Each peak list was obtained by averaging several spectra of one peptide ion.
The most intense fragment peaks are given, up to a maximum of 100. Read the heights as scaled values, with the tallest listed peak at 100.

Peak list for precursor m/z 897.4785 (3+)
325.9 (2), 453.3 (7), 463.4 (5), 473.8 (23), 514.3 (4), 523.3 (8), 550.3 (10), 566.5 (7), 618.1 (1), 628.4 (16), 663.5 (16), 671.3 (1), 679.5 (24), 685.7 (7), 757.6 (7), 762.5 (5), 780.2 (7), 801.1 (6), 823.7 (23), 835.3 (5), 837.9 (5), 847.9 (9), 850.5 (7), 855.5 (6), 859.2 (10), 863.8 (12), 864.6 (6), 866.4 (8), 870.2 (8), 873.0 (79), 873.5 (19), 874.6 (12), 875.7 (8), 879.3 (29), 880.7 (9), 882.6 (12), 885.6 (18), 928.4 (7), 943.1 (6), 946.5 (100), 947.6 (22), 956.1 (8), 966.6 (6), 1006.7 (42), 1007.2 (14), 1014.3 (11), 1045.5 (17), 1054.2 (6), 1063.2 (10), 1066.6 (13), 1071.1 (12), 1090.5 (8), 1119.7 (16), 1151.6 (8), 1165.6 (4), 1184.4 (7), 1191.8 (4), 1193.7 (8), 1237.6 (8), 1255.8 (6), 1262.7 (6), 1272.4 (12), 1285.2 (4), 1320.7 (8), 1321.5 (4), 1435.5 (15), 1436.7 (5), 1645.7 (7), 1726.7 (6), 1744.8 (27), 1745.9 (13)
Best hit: EIPILLTYM(ox)TEDPIVPSVLSSASAK
Probability correct: 0.99
Modified residues: oxidation on M9
Formula: C121H200N26O40S
From protein: Acyl-protein thioesterase 1 (SPAC8E11.04c, O42881)
Location: 159-183
Protein's organism: Schizosaccharomyces pombe
Order taken from the database: E1-I4, T7-M9, P13-I14, P16-V18, S21-A22, S23-K25
Ion assignments:
| m/z | ion |
|---|---|
| 946.5 | y10 |
| 873.0 | b15++ |
| 1006.7 | y19++ |
| 1744.8 | b15 |
| 679.5 | b6 |
| 473.8 | y10++ |
| 823.7 | b14++ |
| 947.6 | y10 M+1 |
| 1045.5 | y11 |
| 1119.7 | y21++ |
| 663.5 | y7 |
| 628.4 | y13++ |
| 1435.5 | b12 |
| 1745.9 | b15 M+1 |
| 1272.4 | y24-H2O++ or b24++ |
| 1071.1 | b19++ |
| 1014.3 | b18++ |
| 550.3 | y6 |
| 1063.2 | y20++ |
| 1090.5 | b9 |
| 1193.7 | b22++ |
| 956.1 | y18++ or b17-H2O++ |
| 523.3 | y11++ |
| 1320.7 | b11 |
| 1645.7 | b14 |
| 685.7 | y14++ |
| 928.4 | y10-H2O |
| 453.3 | b4 |
| 566.5 | b5 |
| 1255.8 | y13 |
| 801.1 | y16++ |
| 1054.2 | y20-H2O++ |
| 1436.7 | b12 M+1 |
| 463.4 | y5 |
| 1321.5 | b11 M+1 |
| 1191.8 | b10 |

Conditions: This sample is of Schizosaccharomyces pombe origin. Acquired with CID fragmentation. Low-resolution MS/MS; allow 0.5 m/z on fragment masses.